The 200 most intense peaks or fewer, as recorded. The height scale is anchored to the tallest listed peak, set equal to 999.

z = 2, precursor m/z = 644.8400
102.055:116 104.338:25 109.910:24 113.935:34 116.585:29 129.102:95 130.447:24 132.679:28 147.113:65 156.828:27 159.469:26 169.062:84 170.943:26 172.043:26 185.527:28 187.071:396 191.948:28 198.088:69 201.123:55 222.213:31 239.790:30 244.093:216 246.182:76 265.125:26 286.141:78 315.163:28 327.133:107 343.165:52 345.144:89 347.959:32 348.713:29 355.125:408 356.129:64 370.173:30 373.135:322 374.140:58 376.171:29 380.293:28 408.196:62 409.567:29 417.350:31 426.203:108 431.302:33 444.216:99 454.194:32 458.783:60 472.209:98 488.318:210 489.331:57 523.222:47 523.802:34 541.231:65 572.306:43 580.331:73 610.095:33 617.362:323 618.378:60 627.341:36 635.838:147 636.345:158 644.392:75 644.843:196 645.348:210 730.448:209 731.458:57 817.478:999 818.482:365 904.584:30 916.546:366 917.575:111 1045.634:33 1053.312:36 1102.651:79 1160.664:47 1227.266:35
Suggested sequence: EGGEVSLEGGKVK - 99%
PTMs: none
Molecular formula: C54H93N15O21
Calculated monoisotopic mass: 1287.6670 Da
Explained intensity: 73%
From protein: Neuroblast differentiation-associated protein AHNAK (AHNAK, Q09666)
Measured neutral mass: 1287.665 Da
Order not shown by the fragments: E1-G2, G10-K11
Fragment annotation: 147.113 y1, 246.182 y2, 431.302 y4, 488.318 y5, 617.362 y6, 730.448 y7, 817.478 y8, 916.546 y9, 458.783 y9++, 187.071 b2, 244.093 b3, 373.135 b4, 472.209 b5, 129.102 y1-H2O, 169.062 b2-H2O, 355.125 b4-H2O, 454.194 b5-H2O, 541.231 b6-H2O, 102.055 a1, 635.838 p-H2O++, 644.843 p++, 201.123 internal SL, 286.141 internal GEV, 356.129 b4-H2O 13C, 374.140 b4 13C, 636.345 p-H2O++ 13C, 645.348 p++ 13C, 731.458 y7 13C, 818.482 y8 13C

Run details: The sample was obtained from Homo sapiens. The peptide ions were fragmented by HCD.